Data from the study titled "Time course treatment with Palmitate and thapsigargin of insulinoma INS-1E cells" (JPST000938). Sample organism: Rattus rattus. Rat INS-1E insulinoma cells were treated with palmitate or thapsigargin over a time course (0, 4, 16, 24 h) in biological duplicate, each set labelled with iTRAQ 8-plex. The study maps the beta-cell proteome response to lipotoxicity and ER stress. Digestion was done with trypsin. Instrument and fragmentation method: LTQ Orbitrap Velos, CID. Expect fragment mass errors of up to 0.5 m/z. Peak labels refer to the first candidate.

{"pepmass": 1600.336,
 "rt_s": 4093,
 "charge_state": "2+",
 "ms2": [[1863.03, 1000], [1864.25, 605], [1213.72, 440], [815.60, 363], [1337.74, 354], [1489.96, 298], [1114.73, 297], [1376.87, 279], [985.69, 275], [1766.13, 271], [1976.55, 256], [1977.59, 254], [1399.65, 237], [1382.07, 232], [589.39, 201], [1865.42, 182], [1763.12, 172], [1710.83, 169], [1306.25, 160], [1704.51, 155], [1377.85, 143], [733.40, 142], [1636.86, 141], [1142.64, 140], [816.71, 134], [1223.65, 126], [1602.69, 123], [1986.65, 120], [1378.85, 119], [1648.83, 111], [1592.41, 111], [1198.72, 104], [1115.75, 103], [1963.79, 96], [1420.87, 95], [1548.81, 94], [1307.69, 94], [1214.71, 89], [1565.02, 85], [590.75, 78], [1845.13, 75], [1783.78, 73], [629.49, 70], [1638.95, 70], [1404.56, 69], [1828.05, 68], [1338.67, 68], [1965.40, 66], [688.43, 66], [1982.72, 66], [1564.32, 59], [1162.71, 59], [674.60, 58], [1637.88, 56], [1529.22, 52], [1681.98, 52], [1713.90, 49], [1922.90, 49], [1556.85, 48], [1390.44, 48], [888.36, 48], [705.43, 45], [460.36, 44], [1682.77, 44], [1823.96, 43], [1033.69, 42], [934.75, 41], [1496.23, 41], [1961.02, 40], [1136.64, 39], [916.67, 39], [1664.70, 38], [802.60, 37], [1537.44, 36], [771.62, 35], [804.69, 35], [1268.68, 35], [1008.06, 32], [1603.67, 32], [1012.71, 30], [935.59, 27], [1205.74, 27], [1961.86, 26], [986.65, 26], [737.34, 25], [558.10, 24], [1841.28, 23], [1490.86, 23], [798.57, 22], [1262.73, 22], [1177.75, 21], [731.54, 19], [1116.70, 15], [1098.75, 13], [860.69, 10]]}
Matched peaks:
589.39	y5+
815.60	y7+ +PE
985.69	y9+ +GL
1114.73	y10+ +E
1213.72	y11+ +V
1376.87	y12+ +Y
1489.96	y13+ +L
1636.86	y14+ +F
1766.13	y15+ +E
1863.03	y16+ +P
1268.68	y22++
860.69	b5+
1136.64	b7+ +FE
1223.65	b8+ +S
1337.74	b9+ +N
1710.83	b12+ +PEF
1823.96	b13+ +L
798.57	y7-NH3+
1845.13	y16-H2O+
1205.74	b8-H2O+
733.40	a4+
816.71	y7+ isotope
986.65	y9+ isotope
1115.75	y10+ isotope
1214.71	y11+ isotope
1338.67	b9+ isotope
1377.85	y12+ isotope
1490.86	y13+ isotope
1637.88	y14+ isotope
Likeliest peptide: (itraq8)-VPYPVFESNPEFLYVEGLPEGIPFR
Probability correct: 99%
Chemical formula: C147[13C]7H223N32[15N]O41 | Calculated mass: 3198.6584 Da | Bond coverage: 14 of 24 | From protein: General transcription factor II-I (Gtf2i, Q5U2Y1) | Precursor neutral mass: 3198.657 Da | Order not shown by the fragments: V1-Y3, P4-V5, F6-E7, G17-L18, P19-E20, G21-R25